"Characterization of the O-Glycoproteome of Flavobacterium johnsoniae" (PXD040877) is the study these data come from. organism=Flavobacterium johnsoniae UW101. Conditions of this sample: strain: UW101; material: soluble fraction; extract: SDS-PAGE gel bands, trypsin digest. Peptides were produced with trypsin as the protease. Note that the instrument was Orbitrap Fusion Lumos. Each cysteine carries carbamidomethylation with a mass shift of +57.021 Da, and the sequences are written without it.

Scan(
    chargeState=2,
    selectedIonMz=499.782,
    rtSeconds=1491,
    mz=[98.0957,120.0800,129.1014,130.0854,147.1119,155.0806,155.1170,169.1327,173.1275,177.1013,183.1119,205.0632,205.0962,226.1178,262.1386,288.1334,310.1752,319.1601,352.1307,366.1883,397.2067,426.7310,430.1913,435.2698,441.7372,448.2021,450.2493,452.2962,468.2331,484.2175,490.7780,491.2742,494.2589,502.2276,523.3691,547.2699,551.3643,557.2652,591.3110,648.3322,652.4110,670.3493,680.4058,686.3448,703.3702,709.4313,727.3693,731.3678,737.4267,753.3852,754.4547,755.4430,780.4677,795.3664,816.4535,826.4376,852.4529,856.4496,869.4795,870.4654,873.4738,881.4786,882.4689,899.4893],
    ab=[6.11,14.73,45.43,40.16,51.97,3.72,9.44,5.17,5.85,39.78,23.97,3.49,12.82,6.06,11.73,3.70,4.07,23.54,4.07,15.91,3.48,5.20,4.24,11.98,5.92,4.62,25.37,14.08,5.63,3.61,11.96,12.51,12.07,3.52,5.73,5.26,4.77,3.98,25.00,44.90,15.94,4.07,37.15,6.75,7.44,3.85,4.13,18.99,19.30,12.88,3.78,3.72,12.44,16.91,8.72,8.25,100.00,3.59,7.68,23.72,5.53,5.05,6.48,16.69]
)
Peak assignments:
147.1119: y1 +K
262.1386: y2 +D
319.1601: y3 +G
448.2021: y4 +E
547.2699: y5 +V
703.3702: y6 +R
816.4535: y7 +I
873.4738: y8 +G
183.1119: b2 +(+26)-VG
452.2962: b4 +IR
551.3643: b5 +V
680.4058: b6 +E
737.4267: b7 +G
852.4529: b8 +D
426.7310: b8^2
129.1014: y1-H2O
130.0854: y1-NH3
430.1913: y4-H2O
686.3448: y6-NH3
856.4496: y8-NH3
435.2698: b4-NH3
98.0957: a1
155.1170: a2
523.3691: a5
652.4110: a6
709.4313: a7
490.7780: precursor-H2O^2
491.2742: precursor-NH3^2
ID: (+26)-VGIRVEGDK
Confidence: 45%
Alternative assignments: other, probability 55%
Measured neutral mass: 997.549 Da